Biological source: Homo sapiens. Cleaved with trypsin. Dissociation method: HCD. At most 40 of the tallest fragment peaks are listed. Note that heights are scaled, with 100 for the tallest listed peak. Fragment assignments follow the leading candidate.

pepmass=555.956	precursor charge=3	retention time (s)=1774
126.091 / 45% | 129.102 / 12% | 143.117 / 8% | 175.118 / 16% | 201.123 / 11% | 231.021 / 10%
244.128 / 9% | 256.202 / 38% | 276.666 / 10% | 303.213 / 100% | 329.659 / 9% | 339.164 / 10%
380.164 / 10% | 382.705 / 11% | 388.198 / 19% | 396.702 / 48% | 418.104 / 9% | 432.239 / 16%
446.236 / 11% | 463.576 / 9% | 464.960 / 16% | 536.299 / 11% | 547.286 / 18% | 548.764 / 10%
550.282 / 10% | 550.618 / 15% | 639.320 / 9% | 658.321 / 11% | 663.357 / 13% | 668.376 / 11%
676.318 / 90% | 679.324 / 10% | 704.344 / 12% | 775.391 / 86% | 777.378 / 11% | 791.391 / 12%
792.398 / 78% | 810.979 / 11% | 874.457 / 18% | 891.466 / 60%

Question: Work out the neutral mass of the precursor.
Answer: Neutral mass: 1664.846 Da; formula: (m/z − 1.00728) × 3.

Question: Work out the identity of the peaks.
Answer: 175.118 (y1 +R), 303.213 (y2 +K), 547.286 (y4 +ED), 676.318 (y5 +E), 775.391 (y6 +V), 388.198 (y6++), 874.457 (y7 +V), 663.357 (b5), 792.398 (b6 +E), 396.702 (b6++), 891.466 (b7 +V), 446.236 (b7++), 658.321 (y5-H2O), 329.659 (y5-H2O++), 143.117 (a1), 256.202 (a2), 550.282 (parent-NH3+++), 244.128 (int(DK)), 380.164 (int(NHQ)), 550.618 (parent-NH3+++ isotope)

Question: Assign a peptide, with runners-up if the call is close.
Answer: [Acetyl]-KLNHQEVVEEDKR
Posterior probability: 99%

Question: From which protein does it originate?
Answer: Pre-mRNA-splicing factor SYF2 (SYF2, O95926), residues 49 to 61.

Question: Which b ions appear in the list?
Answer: b5, b6 and b7.

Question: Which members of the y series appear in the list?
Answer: y1, y2, y4, y5, y6 and y7.